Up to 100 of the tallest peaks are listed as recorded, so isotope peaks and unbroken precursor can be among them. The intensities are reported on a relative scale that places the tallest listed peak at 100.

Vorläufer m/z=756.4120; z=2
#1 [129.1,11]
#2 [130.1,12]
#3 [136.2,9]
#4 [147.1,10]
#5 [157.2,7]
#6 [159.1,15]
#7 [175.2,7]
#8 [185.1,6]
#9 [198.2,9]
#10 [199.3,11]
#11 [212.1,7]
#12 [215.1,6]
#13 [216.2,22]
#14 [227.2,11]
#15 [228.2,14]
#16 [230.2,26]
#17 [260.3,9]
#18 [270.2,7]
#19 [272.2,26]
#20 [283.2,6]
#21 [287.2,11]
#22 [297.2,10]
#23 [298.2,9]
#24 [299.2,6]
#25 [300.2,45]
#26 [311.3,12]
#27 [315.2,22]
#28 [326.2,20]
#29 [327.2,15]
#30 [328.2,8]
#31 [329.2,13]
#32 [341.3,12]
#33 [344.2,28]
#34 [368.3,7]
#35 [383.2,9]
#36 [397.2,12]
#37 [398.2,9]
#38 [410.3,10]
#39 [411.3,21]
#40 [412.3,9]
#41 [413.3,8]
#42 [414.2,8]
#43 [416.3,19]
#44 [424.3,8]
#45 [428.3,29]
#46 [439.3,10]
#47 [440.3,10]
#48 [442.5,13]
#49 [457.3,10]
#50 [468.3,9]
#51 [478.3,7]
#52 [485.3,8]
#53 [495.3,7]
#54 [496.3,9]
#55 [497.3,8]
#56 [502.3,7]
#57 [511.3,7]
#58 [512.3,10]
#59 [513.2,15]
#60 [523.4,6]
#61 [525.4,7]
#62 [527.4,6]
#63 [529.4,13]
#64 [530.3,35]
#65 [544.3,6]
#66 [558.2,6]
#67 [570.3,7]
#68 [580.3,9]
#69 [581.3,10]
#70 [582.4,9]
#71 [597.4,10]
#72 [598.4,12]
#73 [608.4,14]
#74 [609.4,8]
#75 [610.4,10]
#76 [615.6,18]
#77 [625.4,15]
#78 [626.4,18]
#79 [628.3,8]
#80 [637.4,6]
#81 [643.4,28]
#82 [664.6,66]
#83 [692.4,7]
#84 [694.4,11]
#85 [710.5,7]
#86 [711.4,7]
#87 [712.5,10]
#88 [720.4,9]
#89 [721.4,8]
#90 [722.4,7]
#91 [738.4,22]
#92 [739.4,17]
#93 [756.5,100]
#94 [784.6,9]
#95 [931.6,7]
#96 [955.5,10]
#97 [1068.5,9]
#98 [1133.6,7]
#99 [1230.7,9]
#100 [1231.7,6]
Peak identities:
147.1 y1
260.3 y2
784.6 y7
931.6 y8
1133.6 y10
1230.7 y11
664.6 y12^2+
185.1 b2
581.3 b6
1068.5 b10
129.1 y1-18
130.1 y1-17
157.2 a2
1231.7 y11 isotope
Candidates, best first: {"ALPPSDFPENALLK": 0.90}
Molecular formula: C70H110N16O21 | Calculated monoisotopic mass: 1510.8031 Da | Precursor mass error: +4.2 ppm | Explained intensity: 14% | Backbone bonds with an ion: 8 of 13 | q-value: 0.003 | From protein: Mitochondrial glycoprotein-like protein (Tb07.21H15.310, Q57XS8) | Residues: 92-105 | Precursor neutral mass: 1510.809 Da

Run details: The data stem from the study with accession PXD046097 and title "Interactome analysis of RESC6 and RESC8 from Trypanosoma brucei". Sample origin: Trypanosoma brucei. Sample conditions: strain: procyclic form 29-13; material: mitochondrial extract; extract: streptavidin pulldown of biotinylated proteins; genotype: RESC8-TurboID, RESC14 RNAi. Enzyme: trypsin. Recorded with HCD fragmentation (instrument: Orbitrap Fusion Lumos). The fragment scans are low resolution (about ±0.5 m/z).